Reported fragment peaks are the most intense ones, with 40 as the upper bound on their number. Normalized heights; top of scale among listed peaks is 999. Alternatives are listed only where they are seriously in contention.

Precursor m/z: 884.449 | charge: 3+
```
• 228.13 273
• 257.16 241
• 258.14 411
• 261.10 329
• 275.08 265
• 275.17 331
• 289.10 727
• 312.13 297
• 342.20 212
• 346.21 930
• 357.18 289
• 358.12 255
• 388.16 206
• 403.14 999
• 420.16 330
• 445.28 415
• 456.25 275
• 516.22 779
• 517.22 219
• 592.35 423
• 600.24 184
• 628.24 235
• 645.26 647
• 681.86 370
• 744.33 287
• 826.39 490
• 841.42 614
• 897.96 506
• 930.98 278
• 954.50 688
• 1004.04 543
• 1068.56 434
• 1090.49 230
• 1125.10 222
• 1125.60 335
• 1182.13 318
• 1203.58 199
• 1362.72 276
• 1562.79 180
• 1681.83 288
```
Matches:
* (cam)-AC(cam)NLEVILGFDGSRDQNIFVAQK | 80%
* other | 20%
Neutral mass: 2650.325 Da
Peak identities: b3 at 403.14, y3 at 346.21, b4 at 516.22, b2 at 289.10, y17++ at 954.50, b5 at 645.26, y15++ at 841.42, y18++ at 1004.04, y16++ at 897.96, y19++ at 1068.56, y5 at 592.35, y4 at 445.28, y2-NH3 at 258.14, y12++ at 681.86, y20++ isotope at 1125.60, y2 at 275.17, a2 at 261.10, y21++ at 1182.13, NLE internal at 357.18, y15 at 1681.83, b6 at 744.33, y12 at 1362.72, NLEV internal at 456.25, NL internal at 228.13, C(cam)N internal at 275.08, y2-H2O at 257.16, b5-NH3 at 628.24, y20++ at 1125.10, LEV internal at 342.20, C(cam)NL internal at 388.16

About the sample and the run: Species: Sus scrofa domesticus. Recorded for this sample: material: decellularized heart extracellular matrix hydrogel. Peptides were generated by digestion with trypsin. Fragment spectra were generated by HCD and measured on Q Exactive HF.